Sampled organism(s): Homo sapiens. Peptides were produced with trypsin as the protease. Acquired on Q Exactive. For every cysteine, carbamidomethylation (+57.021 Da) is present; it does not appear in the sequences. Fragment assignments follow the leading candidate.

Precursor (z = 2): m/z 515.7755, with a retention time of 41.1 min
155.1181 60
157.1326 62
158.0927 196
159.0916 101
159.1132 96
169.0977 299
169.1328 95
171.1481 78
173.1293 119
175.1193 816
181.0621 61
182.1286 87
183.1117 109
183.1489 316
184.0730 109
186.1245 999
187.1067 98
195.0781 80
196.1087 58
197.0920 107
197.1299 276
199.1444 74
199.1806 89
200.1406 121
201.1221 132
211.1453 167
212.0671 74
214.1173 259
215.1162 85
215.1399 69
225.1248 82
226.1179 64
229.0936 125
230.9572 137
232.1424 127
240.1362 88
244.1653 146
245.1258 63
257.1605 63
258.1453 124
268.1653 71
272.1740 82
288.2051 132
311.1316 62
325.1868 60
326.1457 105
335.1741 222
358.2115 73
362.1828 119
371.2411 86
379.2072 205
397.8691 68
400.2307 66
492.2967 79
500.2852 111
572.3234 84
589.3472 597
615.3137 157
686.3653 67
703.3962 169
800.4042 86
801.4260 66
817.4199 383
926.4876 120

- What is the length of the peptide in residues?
  A total of 9 residues.

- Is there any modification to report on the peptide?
  None to report.

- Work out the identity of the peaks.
  y1 at 175.1193; y2 at 232.1424; y3 at 379.2072; y4 at 492.2967; y5 at 589.3472; y6 at 703.3962; y7 at 817.4199; b2 at 214.1173; y1-17 at 158.0927; y2-17 at 215.1162; y3-17 at 362.1828; y5-17 at 572.3234; y6-17 at 686.3653; y7-17 at 800.4042; b2-18 at 196.1087; b2-17 at 197.0920; b3-17 at 311.1316; a2 at 186.1245; int. PI-28 at 183.1489; int. PI at 211.1453; int. NN at 229.0936; int. NPI at 325.1868; int. NNP at 326.1457; int. PIF at 358.2115

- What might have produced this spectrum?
  NVNNPIFGR (prob. 0.99)

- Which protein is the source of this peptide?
  Calpain-6 (CAPN6, Q9Y6Q1), residues 342 to 350.

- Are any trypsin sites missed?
  None were missed.

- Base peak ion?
  m/z 186.1245 is due to a2, that is, the first 2 residues (NV), charge 1+, minus CO.